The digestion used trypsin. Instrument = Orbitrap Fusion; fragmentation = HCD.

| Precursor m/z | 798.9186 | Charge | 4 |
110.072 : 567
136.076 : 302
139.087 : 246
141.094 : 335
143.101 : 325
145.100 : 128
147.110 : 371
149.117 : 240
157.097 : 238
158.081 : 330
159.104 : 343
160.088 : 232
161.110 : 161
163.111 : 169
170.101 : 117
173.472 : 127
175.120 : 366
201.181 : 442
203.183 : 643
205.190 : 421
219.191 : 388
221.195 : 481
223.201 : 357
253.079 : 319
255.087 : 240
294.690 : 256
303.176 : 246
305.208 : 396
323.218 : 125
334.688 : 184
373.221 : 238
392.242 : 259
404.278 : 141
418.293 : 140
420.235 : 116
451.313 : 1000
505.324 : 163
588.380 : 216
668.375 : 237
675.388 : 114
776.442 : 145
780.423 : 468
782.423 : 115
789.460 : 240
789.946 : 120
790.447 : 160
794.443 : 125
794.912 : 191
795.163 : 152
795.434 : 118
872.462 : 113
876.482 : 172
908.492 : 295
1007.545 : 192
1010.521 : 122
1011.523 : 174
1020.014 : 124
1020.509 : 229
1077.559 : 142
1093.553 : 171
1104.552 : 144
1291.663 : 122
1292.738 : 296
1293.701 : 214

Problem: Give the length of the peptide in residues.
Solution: Its length is 23 residues.

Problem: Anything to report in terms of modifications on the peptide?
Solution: Yes, the following: an iTRAQ 8-plex tag on the N-terminus, carbamidomethylation on C10 and an iTRAQ 8-plex tag on K23.

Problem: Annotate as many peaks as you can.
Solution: y1 451.313, y2 588.380, y2++ 294.690, y4 789.460, y5 876.482, y15++ 1020.014, y16++ 1093.553, b1 392.242, b2 505.324, b5 794.443, b6 908.492, b7 1007.545, b17++ 1077.559, y9-NH3++ 668.375, b4-H2O 675.388, b5-H2O 776.442, immonium H 110.072, immonium Y 136.076, cleaved tag 305.208, y15++ isotope 1020.509

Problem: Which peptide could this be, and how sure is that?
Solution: [+304.2054]-SLSTTNVFAC[+57.0215]SDRPTVIYSSNHK[+304.2054] (firm, 99%)

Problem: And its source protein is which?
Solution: DNA damage-binding protein 1 (A0A8D0TXF6), residues 796 to 818; number of other genes with the same peptide: 11.